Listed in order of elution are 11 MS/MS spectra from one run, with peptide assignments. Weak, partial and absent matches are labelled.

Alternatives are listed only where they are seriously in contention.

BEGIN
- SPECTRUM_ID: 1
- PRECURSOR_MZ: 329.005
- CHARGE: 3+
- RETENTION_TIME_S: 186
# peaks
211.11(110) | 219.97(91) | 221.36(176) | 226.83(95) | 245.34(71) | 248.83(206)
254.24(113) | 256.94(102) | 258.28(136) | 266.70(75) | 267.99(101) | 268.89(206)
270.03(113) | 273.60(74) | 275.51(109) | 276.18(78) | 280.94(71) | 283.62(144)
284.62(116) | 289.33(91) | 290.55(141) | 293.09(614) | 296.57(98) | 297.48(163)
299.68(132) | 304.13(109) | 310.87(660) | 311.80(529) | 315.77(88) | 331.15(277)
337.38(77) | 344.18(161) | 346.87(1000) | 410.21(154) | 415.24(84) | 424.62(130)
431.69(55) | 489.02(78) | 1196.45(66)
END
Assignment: unassigned
Precursor neutral mass: 983.993 Da

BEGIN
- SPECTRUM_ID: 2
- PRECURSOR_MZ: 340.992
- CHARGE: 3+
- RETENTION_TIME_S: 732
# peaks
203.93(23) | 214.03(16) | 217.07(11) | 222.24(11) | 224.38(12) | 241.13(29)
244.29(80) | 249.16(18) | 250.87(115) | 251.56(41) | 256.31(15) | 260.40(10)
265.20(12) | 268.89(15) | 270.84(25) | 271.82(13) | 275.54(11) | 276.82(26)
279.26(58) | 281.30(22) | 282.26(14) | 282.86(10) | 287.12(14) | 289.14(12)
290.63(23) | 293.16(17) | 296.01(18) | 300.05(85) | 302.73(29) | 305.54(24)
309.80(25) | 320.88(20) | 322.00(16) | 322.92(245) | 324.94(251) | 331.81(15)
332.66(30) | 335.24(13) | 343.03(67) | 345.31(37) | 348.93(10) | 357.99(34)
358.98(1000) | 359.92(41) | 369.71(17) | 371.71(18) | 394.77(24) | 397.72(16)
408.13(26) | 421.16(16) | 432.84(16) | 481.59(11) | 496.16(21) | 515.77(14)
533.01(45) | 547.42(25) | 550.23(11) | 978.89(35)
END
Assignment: no reliable match
Precursor neutral mass: 1019.954 Da

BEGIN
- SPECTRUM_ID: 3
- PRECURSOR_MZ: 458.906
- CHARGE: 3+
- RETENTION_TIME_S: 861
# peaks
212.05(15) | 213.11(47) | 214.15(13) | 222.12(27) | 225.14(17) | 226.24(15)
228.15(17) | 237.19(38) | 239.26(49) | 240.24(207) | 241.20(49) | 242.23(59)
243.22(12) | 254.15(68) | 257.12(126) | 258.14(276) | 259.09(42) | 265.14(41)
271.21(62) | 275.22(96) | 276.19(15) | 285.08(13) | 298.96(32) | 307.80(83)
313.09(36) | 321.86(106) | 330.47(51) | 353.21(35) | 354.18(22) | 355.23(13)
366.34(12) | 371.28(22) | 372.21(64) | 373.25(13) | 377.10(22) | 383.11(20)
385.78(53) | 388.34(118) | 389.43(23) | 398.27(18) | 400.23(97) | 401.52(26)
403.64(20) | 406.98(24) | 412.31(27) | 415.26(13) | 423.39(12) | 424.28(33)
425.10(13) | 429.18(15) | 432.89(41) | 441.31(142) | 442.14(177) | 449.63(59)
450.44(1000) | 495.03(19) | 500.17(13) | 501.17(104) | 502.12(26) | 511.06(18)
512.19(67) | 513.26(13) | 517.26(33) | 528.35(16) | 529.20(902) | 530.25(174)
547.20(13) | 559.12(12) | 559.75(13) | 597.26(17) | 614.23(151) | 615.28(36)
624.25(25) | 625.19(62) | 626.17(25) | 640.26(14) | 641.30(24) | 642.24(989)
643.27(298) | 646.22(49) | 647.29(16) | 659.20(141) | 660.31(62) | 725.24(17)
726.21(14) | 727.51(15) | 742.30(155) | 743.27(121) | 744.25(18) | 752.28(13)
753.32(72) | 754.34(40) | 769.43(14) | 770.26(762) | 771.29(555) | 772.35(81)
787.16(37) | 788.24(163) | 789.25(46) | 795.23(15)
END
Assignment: unidentified
Precursor neutral mass: 1373.696 Da

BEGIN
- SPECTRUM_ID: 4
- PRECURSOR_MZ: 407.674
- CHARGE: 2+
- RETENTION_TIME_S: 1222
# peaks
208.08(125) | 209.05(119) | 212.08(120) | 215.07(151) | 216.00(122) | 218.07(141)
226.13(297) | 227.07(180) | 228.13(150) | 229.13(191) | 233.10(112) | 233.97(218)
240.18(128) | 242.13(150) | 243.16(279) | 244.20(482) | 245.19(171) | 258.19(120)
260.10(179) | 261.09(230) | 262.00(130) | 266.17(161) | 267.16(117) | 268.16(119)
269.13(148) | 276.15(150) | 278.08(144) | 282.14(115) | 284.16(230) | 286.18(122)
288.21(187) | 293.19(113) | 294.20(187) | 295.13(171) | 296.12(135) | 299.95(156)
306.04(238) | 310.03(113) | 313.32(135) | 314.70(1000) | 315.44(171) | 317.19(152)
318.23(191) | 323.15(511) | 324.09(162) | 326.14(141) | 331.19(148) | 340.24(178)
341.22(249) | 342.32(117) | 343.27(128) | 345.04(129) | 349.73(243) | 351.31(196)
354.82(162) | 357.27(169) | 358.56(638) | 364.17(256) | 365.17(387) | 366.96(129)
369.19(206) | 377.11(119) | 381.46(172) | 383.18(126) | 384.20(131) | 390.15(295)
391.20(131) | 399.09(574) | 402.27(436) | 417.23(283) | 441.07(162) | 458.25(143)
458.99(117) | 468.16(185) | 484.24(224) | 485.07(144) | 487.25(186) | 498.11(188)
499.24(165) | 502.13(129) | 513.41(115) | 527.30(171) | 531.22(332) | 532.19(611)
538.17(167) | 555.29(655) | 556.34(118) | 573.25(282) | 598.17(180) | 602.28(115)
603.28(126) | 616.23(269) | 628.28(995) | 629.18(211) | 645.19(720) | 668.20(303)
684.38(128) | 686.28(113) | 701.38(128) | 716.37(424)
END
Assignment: unknown
Precursor neutral mass: 813.333 Da

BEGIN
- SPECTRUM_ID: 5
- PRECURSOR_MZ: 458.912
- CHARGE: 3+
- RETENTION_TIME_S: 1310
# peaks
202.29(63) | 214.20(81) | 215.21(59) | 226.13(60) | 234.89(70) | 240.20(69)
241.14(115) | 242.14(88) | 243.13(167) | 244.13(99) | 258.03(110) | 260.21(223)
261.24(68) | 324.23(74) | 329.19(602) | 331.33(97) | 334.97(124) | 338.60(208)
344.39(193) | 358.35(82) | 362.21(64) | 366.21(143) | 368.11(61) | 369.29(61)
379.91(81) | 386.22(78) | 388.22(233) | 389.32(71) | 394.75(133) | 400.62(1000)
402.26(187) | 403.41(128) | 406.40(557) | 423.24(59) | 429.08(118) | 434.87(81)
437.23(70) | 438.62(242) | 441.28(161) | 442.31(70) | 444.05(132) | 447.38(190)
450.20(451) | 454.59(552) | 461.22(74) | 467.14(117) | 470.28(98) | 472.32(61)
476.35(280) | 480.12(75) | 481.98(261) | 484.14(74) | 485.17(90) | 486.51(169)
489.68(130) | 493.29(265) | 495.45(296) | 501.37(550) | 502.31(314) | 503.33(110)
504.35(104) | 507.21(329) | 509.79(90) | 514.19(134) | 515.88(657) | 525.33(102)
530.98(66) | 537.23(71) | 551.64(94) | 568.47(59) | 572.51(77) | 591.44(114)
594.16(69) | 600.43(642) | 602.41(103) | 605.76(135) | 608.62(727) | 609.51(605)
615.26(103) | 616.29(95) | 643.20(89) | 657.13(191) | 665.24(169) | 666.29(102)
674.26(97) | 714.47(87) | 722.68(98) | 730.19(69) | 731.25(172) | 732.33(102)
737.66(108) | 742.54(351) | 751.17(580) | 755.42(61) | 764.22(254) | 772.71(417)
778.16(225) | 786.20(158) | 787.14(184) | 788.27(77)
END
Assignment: KELQSAESIQNK
Estimated confidence: 55%
Close rivals: none of these (confidence 45%)
Precursor neutral mass: 1373.714 Da
Peak assignments: b2+ = 258.03 | b6++ = 329.19 | b8++ = 437.23 | b2-H2O+ = 240.20

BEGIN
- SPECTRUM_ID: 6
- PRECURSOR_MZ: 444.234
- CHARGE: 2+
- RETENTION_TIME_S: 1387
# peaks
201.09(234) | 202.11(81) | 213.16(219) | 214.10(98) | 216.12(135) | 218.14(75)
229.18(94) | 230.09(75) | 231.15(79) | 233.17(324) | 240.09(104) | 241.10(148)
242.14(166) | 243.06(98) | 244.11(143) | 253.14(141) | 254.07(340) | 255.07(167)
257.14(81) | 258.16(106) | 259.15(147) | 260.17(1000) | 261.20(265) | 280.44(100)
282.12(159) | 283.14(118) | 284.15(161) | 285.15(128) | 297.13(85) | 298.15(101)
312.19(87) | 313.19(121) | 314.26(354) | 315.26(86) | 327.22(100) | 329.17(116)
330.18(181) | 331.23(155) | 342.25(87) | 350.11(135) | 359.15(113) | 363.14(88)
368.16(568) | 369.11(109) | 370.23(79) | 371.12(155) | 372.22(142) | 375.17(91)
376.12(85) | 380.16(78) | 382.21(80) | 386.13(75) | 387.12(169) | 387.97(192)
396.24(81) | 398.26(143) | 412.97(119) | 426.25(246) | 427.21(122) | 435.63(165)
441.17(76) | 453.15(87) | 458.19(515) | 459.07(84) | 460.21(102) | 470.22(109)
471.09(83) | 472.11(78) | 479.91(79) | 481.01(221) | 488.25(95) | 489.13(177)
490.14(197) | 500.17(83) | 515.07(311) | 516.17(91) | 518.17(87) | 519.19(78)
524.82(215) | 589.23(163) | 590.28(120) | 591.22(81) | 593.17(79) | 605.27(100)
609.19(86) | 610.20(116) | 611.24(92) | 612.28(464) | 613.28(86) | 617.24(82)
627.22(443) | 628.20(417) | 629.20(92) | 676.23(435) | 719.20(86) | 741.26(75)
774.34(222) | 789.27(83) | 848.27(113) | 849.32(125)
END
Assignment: LFHDDIK
Estimated confidence: 90%
Close rivals: none
Chemical formula: C41H62N10O12
Precursor neutral mass: 886.453 Da
Peak assignments: y2+ = 260.17 | y3+ = 375.17 | y4+ = 490.14 | y5+ = 627.22 | y5++ = 314.26 | y6+ = 774.34 | b3+ = 398.26 | b6+ = 741.26 | y2-H2O+ = 242.14 | b3-H2O+ = 380.16 | a2+ = 233.17 | b5-H2O+ or y5-NH3+ = 610.20

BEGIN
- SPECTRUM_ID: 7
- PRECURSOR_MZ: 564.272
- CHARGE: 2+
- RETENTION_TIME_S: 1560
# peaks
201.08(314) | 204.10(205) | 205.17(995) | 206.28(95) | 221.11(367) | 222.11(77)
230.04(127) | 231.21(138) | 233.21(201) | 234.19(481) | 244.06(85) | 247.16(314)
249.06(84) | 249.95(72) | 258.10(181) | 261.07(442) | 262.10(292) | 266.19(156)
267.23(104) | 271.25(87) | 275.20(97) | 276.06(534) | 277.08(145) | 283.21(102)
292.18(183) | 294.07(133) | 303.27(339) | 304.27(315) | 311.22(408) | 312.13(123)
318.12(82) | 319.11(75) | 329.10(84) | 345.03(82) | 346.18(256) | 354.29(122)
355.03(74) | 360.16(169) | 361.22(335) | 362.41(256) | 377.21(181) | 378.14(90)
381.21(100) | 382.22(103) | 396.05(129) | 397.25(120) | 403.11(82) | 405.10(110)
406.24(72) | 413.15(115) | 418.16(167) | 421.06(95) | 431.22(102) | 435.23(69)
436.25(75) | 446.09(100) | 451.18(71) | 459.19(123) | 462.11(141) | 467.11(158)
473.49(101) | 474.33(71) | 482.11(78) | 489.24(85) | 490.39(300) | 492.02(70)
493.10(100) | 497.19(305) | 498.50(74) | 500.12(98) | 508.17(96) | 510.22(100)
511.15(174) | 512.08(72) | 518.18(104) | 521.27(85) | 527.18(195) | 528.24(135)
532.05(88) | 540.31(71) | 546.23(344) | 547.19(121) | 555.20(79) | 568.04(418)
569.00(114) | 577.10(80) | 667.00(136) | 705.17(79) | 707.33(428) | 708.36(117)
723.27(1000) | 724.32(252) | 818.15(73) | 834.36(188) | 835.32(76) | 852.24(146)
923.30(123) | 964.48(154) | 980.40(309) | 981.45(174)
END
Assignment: unidentified
Precursor neutral mass: 1126.529 Da

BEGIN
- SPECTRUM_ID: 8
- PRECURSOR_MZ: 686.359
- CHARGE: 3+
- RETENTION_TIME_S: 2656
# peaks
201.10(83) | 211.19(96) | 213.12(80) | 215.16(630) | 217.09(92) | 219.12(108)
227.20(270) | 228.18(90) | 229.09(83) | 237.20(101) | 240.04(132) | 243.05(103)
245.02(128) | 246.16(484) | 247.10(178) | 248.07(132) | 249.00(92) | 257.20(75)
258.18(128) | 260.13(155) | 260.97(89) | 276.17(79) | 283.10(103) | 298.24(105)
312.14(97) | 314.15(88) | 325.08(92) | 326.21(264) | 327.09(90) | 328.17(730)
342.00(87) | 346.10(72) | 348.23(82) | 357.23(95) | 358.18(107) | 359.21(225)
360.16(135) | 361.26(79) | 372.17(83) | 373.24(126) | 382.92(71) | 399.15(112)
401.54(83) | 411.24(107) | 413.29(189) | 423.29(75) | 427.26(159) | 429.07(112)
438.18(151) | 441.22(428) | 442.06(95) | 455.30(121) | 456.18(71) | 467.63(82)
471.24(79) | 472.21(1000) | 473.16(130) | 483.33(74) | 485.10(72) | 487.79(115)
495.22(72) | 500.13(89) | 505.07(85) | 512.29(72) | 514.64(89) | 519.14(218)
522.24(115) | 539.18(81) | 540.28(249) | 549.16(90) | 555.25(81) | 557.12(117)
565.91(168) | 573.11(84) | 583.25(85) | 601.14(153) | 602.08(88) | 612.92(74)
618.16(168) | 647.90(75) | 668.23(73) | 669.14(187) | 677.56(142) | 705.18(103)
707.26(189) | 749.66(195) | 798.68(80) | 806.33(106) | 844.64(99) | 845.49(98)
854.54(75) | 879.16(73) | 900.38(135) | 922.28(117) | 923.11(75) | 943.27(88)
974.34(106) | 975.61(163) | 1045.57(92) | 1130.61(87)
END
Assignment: ITFVVHVEGENDVEQLTK
Estimated confidence: 50%
Close rivals: none of these (confidence 50%)
Precursor neutral mass: 2056.055 Da
Peak assignments: y5+ = 618.16 | y13++ = 749.66 | y16++ = 922.28 | b2+ = 215.16 | y4-H2O+ = 471.24 | y4-NH3+ = 472.21 | y4-NH3+ isotope = 473.16

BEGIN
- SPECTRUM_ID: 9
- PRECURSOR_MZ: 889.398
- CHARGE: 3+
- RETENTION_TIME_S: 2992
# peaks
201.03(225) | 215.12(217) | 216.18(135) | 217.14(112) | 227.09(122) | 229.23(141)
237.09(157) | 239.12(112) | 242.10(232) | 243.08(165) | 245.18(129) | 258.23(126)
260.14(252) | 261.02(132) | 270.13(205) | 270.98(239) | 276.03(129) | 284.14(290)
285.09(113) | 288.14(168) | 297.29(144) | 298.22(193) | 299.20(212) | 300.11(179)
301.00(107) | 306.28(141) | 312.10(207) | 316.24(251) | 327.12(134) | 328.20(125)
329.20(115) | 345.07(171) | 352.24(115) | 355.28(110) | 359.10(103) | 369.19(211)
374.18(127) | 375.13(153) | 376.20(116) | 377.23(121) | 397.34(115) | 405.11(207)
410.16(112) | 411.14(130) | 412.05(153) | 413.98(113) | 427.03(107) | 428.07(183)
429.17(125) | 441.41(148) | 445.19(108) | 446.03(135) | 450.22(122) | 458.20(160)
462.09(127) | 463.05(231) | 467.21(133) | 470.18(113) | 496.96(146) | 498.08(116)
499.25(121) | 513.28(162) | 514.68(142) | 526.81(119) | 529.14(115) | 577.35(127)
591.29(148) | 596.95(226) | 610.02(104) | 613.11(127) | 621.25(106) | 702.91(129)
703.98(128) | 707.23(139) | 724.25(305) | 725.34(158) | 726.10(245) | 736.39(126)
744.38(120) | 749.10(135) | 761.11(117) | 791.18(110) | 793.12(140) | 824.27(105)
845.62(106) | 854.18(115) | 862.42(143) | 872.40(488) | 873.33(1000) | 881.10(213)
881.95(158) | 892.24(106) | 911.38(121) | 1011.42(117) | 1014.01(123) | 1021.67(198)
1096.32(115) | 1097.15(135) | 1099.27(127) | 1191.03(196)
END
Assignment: WTGEDGFPAHVPFESGEVSMMAER
Estimated confidence: 45%
Close rivals: none of these (confidence 55%)
Precursor neutral mass: 2665.172 Da
Peak assignments: y3+ = 375.13 | y6+ = 724.25 | y20++ = 1097.15 | b2+ = 288.14 | b3+ = 345.07 | b2-H2O+ = 270.13 | b3-H2O+ = 327.12 | b8-H2O+ = 872.40 | a2+ = 260.14 | y6+ isotope = 725.34

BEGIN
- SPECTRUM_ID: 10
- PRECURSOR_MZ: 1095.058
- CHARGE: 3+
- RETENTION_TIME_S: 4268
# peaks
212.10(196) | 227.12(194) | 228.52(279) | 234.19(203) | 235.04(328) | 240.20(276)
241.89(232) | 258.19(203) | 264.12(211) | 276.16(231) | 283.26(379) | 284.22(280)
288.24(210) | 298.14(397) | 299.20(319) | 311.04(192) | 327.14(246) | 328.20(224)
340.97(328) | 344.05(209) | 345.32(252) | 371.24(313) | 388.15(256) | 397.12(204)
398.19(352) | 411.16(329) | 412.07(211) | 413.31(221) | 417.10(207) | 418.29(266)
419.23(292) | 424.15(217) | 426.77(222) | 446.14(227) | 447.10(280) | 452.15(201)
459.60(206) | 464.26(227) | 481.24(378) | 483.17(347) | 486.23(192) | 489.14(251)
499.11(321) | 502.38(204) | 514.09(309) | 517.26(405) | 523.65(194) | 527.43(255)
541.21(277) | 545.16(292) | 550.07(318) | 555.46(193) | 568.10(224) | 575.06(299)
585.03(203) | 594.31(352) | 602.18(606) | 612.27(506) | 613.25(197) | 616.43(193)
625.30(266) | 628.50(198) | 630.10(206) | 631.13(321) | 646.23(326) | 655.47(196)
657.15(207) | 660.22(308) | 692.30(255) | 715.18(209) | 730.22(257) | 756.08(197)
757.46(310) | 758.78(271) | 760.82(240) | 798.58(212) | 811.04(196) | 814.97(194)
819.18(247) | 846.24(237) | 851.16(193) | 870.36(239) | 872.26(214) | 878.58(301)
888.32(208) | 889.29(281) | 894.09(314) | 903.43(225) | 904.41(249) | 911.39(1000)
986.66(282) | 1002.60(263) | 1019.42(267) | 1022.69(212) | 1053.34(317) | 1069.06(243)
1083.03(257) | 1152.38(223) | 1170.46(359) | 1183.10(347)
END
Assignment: no reliable match
Precursor neutral mass: 3282.152 Da

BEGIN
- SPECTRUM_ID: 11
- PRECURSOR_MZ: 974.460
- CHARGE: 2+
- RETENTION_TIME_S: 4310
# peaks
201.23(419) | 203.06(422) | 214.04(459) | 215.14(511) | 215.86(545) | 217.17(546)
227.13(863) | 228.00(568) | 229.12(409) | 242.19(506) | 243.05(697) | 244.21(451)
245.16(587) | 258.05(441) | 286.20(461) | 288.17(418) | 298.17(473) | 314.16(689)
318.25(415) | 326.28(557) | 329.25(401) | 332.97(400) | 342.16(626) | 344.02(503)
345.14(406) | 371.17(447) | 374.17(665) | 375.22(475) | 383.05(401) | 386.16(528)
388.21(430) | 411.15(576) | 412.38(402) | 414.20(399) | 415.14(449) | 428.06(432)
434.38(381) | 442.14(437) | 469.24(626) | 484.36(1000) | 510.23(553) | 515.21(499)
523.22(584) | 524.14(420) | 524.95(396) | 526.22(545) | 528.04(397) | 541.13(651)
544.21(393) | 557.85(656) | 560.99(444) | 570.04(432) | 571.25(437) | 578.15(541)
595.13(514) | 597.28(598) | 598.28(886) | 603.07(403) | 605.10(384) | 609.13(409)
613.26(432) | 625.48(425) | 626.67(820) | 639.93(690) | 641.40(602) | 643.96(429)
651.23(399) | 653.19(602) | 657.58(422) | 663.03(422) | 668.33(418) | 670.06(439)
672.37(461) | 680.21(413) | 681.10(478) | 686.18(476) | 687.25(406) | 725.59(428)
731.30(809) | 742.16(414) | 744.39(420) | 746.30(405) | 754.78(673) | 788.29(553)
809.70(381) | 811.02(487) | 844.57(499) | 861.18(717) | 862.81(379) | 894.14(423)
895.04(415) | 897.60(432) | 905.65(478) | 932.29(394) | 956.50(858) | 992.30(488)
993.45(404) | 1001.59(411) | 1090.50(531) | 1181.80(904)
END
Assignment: unassigned
Precursor neutral mass: 1946.905 Da

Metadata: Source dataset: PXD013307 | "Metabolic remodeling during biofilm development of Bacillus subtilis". Organism of origin: Bacillus subtilis subsp. subtilis NCIB 3610 = ATCC 6051 = DSM 10. Time-resolved study of metabolic remodeling during pellicle biofilm development in Bacillus subtilis, combining metabolomics, transcriptomics and proteomics. Biofilm cells were sampled at time points from 8 to 32 hours of growth; these runs are proteomic analyses of late biofilm time points. Cell pellets lysed in 6 M guanidine HCl with heating, methanol precipitation, reduction/alkylation (TCEP/CAA) in urea, overnight trypsin digestion, Strata-X desalting; peptides analysed by nanoLC-MS/MS on Orbitrap instruments. Sample conditions: strain: NCIB 3610; material: pellicle biofilm cells; time: 32 h. Protein digestion was performed with trypsin. Method used for fragmentation: HCD. Expect fragment mass errors of up to 0.5 m/z.